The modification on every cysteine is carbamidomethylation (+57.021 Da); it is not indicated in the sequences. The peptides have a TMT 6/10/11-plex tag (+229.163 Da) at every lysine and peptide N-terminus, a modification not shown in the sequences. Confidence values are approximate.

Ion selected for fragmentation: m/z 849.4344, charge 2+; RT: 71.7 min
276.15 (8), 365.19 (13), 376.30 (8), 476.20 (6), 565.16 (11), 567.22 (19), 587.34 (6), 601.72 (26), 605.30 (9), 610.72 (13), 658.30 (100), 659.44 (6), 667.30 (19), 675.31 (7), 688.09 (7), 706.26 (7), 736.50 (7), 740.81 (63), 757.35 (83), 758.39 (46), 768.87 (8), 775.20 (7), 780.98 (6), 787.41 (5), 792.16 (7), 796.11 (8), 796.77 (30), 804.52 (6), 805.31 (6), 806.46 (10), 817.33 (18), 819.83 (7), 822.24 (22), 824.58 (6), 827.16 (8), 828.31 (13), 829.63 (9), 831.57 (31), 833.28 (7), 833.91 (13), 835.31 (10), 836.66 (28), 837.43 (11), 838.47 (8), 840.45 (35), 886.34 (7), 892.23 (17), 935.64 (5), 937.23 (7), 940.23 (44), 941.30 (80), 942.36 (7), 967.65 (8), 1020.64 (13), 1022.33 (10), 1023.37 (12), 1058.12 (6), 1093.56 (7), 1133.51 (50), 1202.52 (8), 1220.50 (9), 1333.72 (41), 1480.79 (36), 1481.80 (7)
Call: DPYTGEQISLFQA
Match probability: 0.99
Mods: only the fixed ones; Formula: C74[13C]4H117N16[15N]O25; Precursor mass error: +1.8 ppm; Matched intensity: 23%; Bond coverage: 9 of 12; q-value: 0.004; Observed mass: 1696.854 Da; Specificity: one end was not made by the enzyme; Order not shown by the fragments: D1-Y3, Q12-A13
Peak assignments: y3+ = 365.19 | y5+ = 565.16 | b3-H2O+ = 587.34 | b3+ = 605.30 | b4+ = 706.26 | y7+ = 806.46 | parent-H2O++ = 840.45 | y8+ = 935.64 | b7+ = 1020.64 | y10+ = 1093.56 | b8+ = 1133.51 | b9-H2O+ = 1202.52 | b9+ = 1220.50 | b10+ = 1333.72 | b11+ = 1480.79 | b11+ isotope = 1481.80

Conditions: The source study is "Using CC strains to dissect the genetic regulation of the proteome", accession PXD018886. Organism(s): Mus musculus. Recorded for this sample: material: liver; strain: Collaborative Cross inbred strains (mixed); mixed: 10 Collaborative Cross mice of both sexes plus pooled reference channel. Digest: trypsin. Instrument: Orbitrap Fusion Lumos; fragmentation: CID. Low-resolution MS/MS; allow 0.5 m/z on fragment masses.